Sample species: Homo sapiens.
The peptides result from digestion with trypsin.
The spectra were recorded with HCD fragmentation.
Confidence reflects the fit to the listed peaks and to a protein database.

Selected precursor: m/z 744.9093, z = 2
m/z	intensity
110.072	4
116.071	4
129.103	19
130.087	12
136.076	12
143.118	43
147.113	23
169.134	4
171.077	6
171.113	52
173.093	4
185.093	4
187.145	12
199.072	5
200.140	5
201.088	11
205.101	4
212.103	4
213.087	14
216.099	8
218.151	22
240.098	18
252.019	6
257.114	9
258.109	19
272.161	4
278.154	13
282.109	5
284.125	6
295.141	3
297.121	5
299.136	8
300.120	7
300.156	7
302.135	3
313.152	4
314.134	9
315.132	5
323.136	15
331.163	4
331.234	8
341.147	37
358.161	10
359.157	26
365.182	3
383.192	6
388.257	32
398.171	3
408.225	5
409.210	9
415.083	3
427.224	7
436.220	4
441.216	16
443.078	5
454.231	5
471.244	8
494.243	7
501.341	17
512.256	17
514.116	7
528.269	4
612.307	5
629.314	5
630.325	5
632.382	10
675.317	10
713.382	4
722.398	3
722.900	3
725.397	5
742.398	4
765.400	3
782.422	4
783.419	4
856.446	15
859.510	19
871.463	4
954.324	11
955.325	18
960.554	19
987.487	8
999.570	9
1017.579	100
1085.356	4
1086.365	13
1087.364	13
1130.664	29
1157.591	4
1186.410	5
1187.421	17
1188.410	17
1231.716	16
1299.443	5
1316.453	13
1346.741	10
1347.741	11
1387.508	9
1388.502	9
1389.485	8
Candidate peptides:
- [Acetyl]-TNTIGTLNMLGLAK (near certain, 99%)
Mods: acetylation on the N-terminus
Monoisotopic mass: 1487.8018 Da
Precursor error: +1.5 ppm
Observed mass: 1487.804 Da
Ions assigned:
- 1017.579: y10+
- 341.147: b3-H2O+
- 388.257: y4+
- 1130.664: y11+
- 359.157: b3+
- 147.113: y1+
- 218.151: y2+
- 960.554: y9+
- 859.510: y8+
- 258.109: b2+
- 129.103: y1-H2O+
- 240.098: b2-H2O+
- 501.341: y5+
- 1231.716: y12+
- 130.087: y1-NH3+
- 632.382: y6+
- 999.570: y10-H2O+
- 331.234: y3+
- 454.231: b4-H2O+
- 200.140: y2-H2O+
- 612.307: b6-H2O+
- 272.161: internal-TIG
- 116.071: a1+
- 331.163: a3+